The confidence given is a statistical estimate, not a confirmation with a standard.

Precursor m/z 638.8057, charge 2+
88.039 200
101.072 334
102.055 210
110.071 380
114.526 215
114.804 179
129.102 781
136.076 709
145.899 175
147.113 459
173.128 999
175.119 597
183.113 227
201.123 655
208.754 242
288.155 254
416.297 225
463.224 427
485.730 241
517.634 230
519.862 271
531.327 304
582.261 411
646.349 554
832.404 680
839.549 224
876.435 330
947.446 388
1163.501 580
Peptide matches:
#1 LSEDGEN(deam)DKLR: 99%
Chemical formula: C51H85N15O23
Precursor error: +2.0 ppm
Bond coverage: 8 of 10
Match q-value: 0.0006
Precursor neutral mass: 1275.597 Da
Order taken from the database: G5-E6, K9-L10
Fragment ions: 88.039 (immonium D); 102.055 (immonium E); 173.128 (a2); 175.119 (y1); 183.113 (b2-H2O); 201.123 (b2); 416.297 (y3); 531.327 (y4); 582.261 (y10++); 646.349 (y5); 832.404 (y7); 947.446 (y8); 1163.501 (y10)

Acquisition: Organism(s): Arabidopsis thaliana. Sample conditions: material: seedlings; time: 8 days growth, 6 h biotin labelling; medium: liquid medium; extract: streptavidin-purified biotinylated proteins, on-bead trypsin digest. Proteins were proteolysed with trypsin. Data acquired on Q Exactive Plus.